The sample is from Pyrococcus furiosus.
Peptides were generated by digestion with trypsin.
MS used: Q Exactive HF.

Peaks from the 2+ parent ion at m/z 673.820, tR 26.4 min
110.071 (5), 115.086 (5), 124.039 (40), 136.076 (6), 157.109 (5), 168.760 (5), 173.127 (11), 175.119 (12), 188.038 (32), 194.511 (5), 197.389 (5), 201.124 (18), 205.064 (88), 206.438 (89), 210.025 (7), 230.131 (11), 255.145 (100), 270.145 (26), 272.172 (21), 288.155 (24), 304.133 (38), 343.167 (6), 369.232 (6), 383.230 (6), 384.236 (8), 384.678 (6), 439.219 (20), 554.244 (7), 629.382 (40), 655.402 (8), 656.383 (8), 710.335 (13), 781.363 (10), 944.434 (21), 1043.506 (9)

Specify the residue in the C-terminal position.
It is lysine (K).

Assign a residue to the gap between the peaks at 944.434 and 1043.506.
The gap amounts to 99.072; the matching residue is valine (V) at residue mass 99.068.

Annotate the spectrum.
ion	m/z
y3+	439.219
y4+	554.244
y6+	710.335
y8+	944.434
y9+	1043.506
b2+	205.064
b3+	304.133
Y immonium	136.076

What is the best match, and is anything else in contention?
* GM[+15.9949]VVYAGVDYEK (99%)

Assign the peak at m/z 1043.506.
The ion observed at m/z 1043.506 is y9+. It represents the last 9 residues (VYAGVDYEK), charge 1+.

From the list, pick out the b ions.
b2 and b3.

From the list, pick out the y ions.
y3, y4, y6, y8 and y9.

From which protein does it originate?
CobW/HypB/UreG nucleotide-binding domain-containing protein (PF0547, Q8U3C3), residues 201 to 212.